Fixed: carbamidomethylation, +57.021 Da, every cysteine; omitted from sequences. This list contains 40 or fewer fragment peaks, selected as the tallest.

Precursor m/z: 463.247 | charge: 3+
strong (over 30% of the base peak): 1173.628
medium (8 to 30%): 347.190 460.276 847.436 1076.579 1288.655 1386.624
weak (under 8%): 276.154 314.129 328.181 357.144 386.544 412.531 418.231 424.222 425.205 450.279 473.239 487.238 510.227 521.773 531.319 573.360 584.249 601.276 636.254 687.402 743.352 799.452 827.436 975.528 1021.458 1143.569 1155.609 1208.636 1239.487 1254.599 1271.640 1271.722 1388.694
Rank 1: VDPTKCNLLAEK (confident, 99%)
PTMs: only the fixed ones | Calculated mass: 1386.7177 Da | Cleavages seen: 10 of 11 | Organism: Bos taurus | Order not fixed by the main ion series: E11-K12
Peak labels:
y2: 276.154
y3: 347.190
y7++: 424.222
y4: 460.276
y5: 573.360
internal PTKCN: 601.276
y6: 687.402
y7: 847.436
y8: 975.528
y9: 1076.579
y10-H2O: 1155.609
y10: 1173.628
y11-NH3: 1271.640
y11: 1288.655

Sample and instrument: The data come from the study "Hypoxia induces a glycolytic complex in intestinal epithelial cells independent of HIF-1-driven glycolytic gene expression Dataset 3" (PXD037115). Sample: Homo sapiens. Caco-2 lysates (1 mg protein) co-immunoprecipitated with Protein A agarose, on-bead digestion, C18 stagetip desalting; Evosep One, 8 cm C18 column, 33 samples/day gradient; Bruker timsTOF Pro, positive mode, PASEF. Conditions of this sample: strain: Caco-2; material: cells. Peptides were generated by digestion with trypsin. Charge deconvolution was applied to those fragments whose charge was readable.